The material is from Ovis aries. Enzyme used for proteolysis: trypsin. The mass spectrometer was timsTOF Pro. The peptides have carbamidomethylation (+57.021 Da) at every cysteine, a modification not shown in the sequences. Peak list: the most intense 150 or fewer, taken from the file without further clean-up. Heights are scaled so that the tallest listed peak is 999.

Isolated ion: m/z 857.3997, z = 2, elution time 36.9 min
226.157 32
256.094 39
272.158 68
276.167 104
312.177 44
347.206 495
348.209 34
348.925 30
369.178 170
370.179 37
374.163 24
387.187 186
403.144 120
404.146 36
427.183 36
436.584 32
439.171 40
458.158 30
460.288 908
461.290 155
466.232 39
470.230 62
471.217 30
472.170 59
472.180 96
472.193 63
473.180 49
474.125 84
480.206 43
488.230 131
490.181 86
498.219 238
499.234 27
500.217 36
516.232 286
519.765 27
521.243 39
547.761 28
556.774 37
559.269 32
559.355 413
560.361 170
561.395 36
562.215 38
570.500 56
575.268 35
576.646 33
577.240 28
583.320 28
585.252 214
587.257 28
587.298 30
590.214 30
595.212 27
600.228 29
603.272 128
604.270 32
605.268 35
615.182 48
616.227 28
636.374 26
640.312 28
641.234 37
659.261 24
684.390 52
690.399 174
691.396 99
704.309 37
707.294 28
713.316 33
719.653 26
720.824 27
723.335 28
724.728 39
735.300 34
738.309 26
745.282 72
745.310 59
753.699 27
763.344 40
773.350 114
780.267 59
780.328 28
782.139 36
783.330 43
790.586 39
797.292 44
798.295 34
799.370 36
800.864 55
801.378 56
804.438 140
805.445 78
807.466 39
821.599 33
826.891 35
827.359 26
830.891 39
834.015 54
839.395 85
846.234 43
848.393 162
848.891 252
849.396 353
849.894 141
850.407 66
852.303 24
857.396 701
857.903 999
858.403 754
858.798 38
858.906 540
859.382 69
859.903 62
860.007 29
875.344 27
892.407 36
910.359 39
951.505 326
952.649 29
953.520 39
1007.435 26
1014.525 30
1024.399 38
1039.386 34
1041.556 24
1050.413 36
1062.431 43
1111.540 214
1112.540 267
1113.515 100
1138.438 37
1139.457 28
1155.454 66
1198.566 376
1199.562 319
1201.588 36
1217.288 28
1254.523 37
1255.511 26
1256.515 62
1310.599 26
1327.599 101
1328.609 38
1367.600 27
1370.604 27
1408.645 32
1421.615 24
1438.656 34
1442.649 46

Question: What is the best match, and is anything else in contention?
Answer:
1) LGTDESCFNMVLATR, 0.99

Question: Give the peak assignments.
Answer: b3 = 272.158, y2 = 276.167, y3 = 347.206, y3 isotope = 348.209, b4-18 = 369.178, b4-18 isotope = 370.179, b4 = 387.187, int GTDE = 403.144, int GTDE isotope = 404.146, y4 = 460.288, y4 isotope = 461.290, b5-18 = 498.219, b5 = 516.232, y9-17(2+) = 547.761, y5 = 559.355, y5 isotope = 560.361, a6 = 575.268, b6-18 = 585.252, b6 = 603.272, y6 = 690.399, y6 isotope = 691.396, y12-17(2+) = 713.316, b7-18 = 745.282, y13-18(2+) = 763.344, y14(2+) = 800.864, y7 = 804.438, y7 isotope = 805.445, parent-18(2+) = 848.393, parent-17(2+) = 848.891, parent-17(2+) isotope = 849.396, parent-17(2+) 2nd isotope = 849.894, parent(2+) = 857.396, parent(2+) isotope = 857.903, parent(2+) 2nd isotope = 858.403, parent(2+) 3rd isotope = 858.906, b8 = 910.359, y8 = 951.505, b9 = 1024.399, y9 = 1111.540, y9 isotope = 1112.540, b10-17 = 1138.438, b10 = 1155.454, y10 = 1198.566, y10 isotope = 1199.562, b11 = 1254.523, y11-17 = 1310.599, y11 = 1327.599, y11 isotope = 1328.609, b12 = 1367.600, b13-17 = 1421.615, b13 = 1438.656, y12 = 1442.649

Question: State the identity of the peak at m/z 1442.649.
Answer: That's y12 at m/z 1442.649, in other words the last 12 residues (DESCFNMVLATR), charge 1+.